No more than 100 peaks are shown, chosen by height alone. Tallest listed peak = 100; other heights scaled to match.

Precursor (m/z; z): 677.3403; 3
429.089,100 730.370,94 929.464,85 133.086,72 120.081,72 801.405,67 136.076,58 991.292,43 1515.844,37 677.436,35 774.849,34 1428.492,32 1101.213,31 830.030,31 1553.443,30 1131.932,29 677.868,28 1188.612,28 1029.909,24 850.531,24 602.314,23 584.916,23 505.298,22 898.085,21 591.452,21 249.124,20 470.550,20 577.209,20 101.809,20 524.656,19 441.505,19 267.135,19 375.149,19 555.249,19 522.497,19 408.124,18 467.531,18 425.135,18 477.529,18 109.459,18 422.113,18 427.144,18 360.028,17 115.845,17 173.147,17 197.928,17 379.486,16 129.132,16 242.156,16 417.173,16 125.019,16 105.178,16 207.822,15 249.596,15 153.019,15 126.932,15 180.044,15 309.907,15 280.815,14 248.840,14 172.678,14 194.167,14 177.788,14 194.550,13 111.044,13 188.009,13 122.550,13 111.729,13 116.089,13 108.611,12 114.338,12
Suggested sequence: (tmt)-WGEAGAQYVVESTGVFT [70%]
Observed mass: 2028.999 Da
Labelled peaks:
* 267.135 = y2
* 602.314 = b3
* 730.370 = b5
* 801.405 = b6
* 929.464 = b7
* 249.124 = y2-H2O
* 375.149 = internal ESTG
* 120.081 = Imm-F
* 136.076 = Imm-Y
* 129.132 = reporter

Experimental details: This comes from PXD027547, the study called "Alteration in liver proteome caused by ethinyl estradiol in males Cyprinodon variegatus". The sample derives from Cyprinodon variegatus. Sample conditions: run type: fraction series; material: liver; sex: male; TMT mix: 5 ethinyl estradiol 100 ng/L pools and 5 solvent control (DMSO) pools; time: 7 days exposure. Enzyme: trypsin. The instrument was LTQ Orbitrap Elite.